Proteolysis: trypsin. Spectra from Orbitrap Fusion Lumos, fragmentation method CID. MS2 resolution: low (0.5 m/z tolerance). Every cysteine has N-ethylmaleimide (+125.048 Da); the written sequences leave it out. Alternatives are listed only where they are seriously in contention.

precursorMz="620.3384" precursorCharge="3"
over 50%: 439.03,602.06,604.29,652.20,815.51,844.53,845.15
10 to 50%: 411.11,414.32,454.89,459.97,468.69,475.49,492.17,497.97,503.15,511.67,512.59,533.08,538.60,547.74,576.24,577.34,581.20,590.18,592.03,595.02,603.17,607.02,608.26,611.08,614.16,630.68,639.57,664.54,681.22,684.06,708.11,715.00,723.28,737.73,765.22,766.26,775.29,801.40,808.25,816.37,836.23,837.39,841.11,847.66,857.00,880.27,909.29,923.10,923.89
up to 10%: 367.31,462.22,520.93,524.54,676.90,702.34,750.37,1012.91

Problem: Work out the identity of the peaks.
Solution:
| m/z | ion |
|---|---|
| 581.20 | y5 |
| 652.20 | y6 |
| 765.22 | y7 |
| 836.23 | y8 |
| 723.28 | y14^2 |
| 801.40 | y16^2 |
| 845.15 | y17^2 |
| 880.27 | y18^2 |
| 468.69 | b10^2 |
| 547.74 | b12^2 |
| 604.29 | b13^2 |
| 639.57 | b14^2 |
| 775.29 | b17^2 |
| 857.00 | b18^2 |
| 681.22 | b15-H2O^2 or a8 |
| 614.16 | precursor-H2O^3 |
| 766.26 | y7+i |
| 837.39 | y8+i |

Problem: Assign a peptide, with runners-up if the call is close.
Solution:
  VASGVSAHNLSALATIGYK (high)

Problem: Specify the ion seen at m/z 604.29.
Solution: The annotation at m/z 604.29 is b13^2, which stands for the first 13 residues (VASGVSAHNLSAL), charge 2+.

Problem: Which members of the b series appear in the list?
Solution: b10, b12, b13, b14, b17 and b18.